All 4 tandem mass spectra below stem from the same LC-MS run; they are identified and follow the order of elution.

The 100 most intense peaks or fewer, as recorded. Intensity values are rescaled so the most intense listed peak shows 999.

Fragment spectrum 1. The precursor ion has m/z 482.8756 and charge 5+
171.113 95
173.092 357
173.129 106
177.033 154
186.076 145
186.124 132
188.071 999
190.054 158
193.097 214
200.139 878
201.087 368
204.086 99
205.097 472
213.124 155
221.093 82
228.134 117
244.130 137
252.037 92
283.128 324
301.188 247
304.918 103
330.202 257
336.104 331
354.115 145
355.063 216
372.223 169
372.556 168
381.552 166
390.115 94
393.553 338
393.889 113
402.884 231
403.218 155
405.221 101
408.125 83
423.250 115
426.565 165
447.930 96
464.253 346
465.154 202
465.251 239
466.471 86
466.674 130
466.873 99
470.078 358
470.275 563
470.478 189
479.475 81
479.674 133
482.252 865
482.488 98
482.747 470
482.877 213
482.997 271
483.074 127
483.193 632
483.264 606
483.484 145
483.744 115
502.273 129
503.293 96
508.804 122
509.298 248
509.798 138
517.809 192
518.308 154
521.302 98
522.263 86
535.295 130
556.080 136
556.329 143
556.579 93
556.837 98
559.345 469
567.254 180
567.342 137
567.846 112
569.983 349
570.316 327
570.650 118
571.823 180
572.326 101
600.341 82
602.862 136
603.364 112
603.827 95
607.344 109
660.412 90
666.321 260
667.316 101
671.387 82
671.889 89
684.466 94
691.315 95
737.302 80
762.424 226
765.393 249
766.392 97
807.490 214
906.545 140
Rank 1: [Acetyl]-M[Oxidation]QKRKEPIHAVQVFGRKKTA
ID confidence: 90%
Modifications: acetylation on the N-terminus and oxidation on M1 | Formula: C106H180N34O28S | Matched intensity: 26%
Labelled peaks: y2-H2O at 173.092, b1 at 190.054, y3-H2O at 301.188, b9^3+ at 402.884, b9^3+ iso1 at 403.218, b10^3+ at 426.565, y12^3+ at 447.930, precursor-CH4SO^5+ at 470.078, precursor-CH4SO^5+ iso1 at 470.275, precursor-CH4SO^5+ iso2 at 470.478, precursor-NH3^5+ at 479.475, precursor-NH3^5+ iso1 at 479.674, precursor^5+ at 482.877, precursor^5+ iso1 at 483.074, b12^3+ at 502.273, y9-H2O^2+ at 508.804, y9-NH3^2+ at 509.298, y9-NH3^2+ iso1 at 509.798, y9^2+ at 517.809, y9^2+ iso1 at 518.308, b8^2+ at 535.295, y10^2+ at 567.342, y10^2+ iso1 at 567.846, y11^2+ at 602.862, y11^2+ iso1 at 603.364, b9^2+ at 603.827, y6 at 660.412, y12^2+ at 671.387, y12^2+ iso1 at 671.889, y7 at 807.490, y8 at 906.545

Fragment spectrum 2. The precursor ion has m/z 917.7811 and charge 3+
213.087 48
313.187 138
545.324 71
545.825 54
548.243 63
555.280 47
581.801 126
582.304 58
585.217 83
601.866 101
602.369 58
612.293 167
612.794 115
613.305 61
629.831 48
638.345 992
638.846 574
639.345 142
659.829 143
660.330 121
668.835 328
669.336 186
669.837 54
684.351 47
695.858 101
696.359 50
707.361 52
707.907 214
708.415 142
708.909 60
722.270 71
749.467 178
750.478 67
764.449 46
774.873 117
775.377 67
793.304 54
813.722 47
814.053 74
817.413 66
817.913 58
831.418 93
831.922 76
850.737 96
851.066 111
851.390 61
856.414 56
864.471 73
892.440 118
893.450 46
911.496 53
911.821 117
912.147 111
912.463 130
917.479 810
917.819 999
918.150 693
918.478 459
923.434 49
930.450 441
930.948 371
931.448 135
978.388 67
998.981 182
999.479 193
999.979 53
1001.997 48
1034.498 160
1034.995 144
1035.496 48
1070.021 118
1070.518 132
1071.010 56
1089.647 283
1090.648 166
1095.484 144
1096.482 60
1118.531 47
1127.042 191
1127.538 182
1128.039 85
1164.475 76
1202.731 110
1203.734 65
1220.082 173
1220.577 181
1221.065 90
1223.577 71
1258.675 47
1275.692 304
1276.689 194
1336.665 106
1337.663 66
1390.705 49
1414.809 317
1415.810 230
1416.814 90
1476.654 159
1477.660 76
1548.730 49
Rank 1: ALQWNAAHPEQDDPQYEINSRRL
ID confidence: 90%
Modifications: none | Formula: C119H179N37O39 | Matched intensity: 43%
Labelled peaks: int. DP at 213.087, b3 at 313.187, int. PEQDD at 585.217, b5 at 613.305, y10-NH3^2+ at 629.831, y10^2+ at 638.345, y10^2+ iso1 at 638.846, y10^2+ iso2 at 639.345, b6 at 684.351, y11^2+ at 695.858, y11^2+ iso1 at 696.359, y20^3+ at 813.722, y20^3+ iso1 at 814.053, y13^2+ at 817.413, y13^2+ iso1 at 817.913, y21^3+ at 856.414, b8 at 892.440, b8 iso1 at 893.450, y15^2+ at 930.450, y15^2+ iso1 at 930.948, y15^2+ iso2 at 931.448, y16^2+ at 998.981, y16^2+ iso1 at 999.479, y16^2+ iso2 at 999.979, y17^2+ at 1034.498, y17^2+ iso1 at 1034.995, y17^2+ iso2 at 1035.496, y18^2+ at 1070.021, y18^2+ iso1 at 1070.518, b10 at 1118.531, y19^2+ at 1127.042, y19^2+ iso1 at 1127.538, y19^2+ iso2 at 1128.039, y20^2+ at 1220.082, y20^2+ iso1 at 1220.577, b21-H2O^2+ at 1223.577, y10-NH3 at 1258.675, y10 at 1275.692, y10 iso1 at 1276.689, y11 at 1390.705, b13 at 1476.654, b13 iso1 at 1477.660

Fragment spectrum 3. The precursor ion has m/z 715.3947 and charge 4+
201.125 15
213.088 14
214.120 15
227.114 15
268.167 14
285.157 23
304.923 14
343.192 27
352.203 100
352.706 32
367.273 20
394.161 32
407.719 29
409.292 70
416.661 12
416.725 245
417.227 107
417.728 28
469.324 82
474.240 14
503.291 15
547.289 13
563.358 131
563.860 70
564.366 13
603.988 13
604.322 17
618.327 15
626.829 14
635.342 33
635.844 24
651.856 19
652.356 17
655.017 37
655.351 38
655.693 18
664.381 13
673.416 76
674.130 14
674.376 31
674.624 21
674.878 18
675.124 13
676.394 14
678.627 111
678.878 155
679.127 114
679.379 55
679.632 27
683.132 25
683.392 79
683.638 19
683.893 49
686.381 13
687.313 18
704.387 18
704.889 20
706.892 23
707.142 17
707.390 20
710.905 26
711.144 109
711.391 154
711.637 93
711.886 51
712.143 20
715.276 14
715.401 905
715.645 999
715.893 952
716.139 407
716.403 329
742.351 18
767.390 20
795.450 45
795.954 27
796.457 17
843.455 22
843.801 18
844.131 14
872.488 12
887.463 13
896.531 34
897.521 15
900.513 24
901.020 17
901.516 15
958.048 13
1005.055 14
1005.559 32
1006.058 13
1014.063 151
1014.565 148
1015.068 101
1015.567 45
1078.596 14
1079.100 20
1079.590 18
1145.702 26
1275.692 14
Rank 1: EAILRALEWIRTHPPKDEPQRRF
ID confidence: 90%
Modifications: none | Formula: C129H204N40O34 | Matched intensity: 38%
Labelled peaks: y5^2+ at 352.203, y5^2+ iso1 at 352.706, y6-H2O^2+ at 407.719, y6^2+ at 416.725, y6^2+ iso1 at 417.227, y6^2+ iso2 at 417.728, y7^2+ at 474.240, y10-NH3^2+ at 626.829, y10^2+ at 635.342, y10^2+ iso1 at 635.844, y15^3+ at 655.017, y15^3+ iso1 at 655.351, b11^2+ at 676.394, y22^4+ at 683.132, y5-NH3 at 686.381, precursor-H2O^4+ at 710.905, precursor-NH3^4+ at 711.144, precursor-NH3^4+ iso1 at 711.391, precursor-NH3^4+ iso2 at 711.637, precursor-NH3^4+ iso3 at 711.886, precursor^4+ at 715.401, b13^2+ at 795.450, b13^2+ iso1 at 795.954, b13^2+ iso2 at 796.457, b8 at 896.531, b17-H2O^2+ at 1005.055, b17-NH3^2+ at 1005.559, b17-NH3^2+ iso1 at 1006.058, b17^2+ at 1014.063, b17^2+ iso1 at 1014.565, b17^2+ iso2 at 1015.068, b17^2+ iso3 at 1015.567, b18^2+ at 1078.596, b18^2+ iso1 at 1079.100

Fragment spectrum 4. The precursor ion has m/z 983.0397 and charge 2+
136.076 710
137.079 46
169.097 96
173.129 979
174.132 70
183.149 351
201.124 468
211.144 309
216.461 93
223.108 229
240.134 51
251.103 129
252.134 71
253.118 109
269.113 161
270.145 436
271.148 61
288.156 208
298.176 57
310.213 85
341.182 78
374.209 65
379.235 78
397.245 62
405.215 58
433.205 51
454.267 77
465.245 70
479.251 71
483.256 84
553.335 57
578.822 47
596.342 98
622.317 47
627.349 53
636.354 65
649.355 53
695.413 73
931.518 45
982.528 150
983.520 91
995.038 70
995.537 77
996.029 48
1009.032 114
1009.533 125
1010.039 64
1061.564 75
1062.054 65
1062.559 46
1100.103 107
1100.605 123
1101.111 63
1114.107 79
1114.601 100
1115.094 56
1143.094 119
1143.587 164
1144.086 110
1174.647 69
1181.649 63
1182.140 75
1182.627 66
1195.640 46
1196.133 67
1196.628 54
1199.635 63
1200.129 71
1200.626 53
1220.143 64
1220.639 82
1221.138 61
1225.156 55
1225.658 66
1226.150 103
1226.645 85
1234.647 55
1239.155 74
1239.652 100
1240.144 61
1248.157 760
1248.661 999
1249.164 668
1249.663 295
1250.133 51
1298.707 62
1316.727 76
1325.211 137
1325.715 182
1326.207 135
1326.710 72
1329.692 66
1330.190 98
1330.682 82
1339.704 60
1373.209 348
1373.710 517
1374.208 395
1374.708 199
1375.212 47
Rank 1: AAPATAIVKTSFASPIVSYA
ID confidence: 99%
Modifications: none | Formula: C91H145N21O27 | Matched intensity: 10%
Labelled peaks: imm(Y) at 136.076, imm(Y) iso1 at 137.079, b3 at 240.134, y2 at 253.118, b10-NH3^2+ at 454.267, b6-H2O at 465.245, b6 at 483.256, b7 at 596.342, y6 at 649.355, b8 at 695.413, b14-H2O at 1298.707, b14 at 1316.727

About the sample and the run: Source species: Hermetia illucens. The sample: material: whole larvae; time: fifth-instar larvae, 24 h after challenge; treatment: untreated control; extract: 8 M urea lysate, ultrafiltration filtrate (peptides). Protease digestion: not performed. Data were collected with HCD fragmentation on Q Exactive HF-X.